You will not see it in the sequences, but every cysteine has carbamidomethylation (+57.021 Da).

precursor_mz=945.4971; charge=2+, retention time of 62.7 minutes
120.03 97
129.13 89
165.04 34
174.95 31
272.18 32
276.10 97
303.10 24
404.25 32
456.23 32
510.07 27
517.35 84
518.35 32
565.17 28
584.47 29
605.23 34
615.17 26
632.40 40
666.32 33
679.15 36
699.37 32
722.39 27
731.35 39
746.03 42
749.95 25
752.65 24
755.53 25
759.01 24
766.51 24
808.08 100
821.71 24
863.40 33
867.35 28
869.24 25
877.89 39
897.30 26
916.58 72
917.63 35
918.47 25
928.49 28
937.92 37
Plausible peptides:
  FQKIDVNEPTIEDTIK	0.90
Modifications: none
Chemical formula: C84H136N20O29
Theoretical neutral mass: 1888.9782 Da
Share of listed intensity explained: 43%
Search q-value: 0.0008
From protein: Clp protease ClpX (clpA, A0A147J5D4)
Position in protein: 348-363
Stretches of unproven order: F1-Q2, N7-E8, P9-I11, E12-K16
Peak identities: 129.13: y1-H2O, 276.10: b2, 404.25: b3, 517.35: b4, 518.35: b4 M+1, 605.23: y5, 615.17: b5-NH3, 632.40: b5, 731.35: b6, 808.08: y14 2+, 916.58: y8, 917.63: y8 M+1

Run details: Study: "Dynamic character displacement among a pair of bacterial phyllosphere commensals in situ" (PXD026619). The study covers Rhizobium sp. Leaf68 and Sphingomonas sp. Leaf257. Protein cleavage by trypsin. The measurements used Orbitrap Fusion as the mass spectrometer and HCD for fragmentation. Fragment tolerance: 0.5 m/z.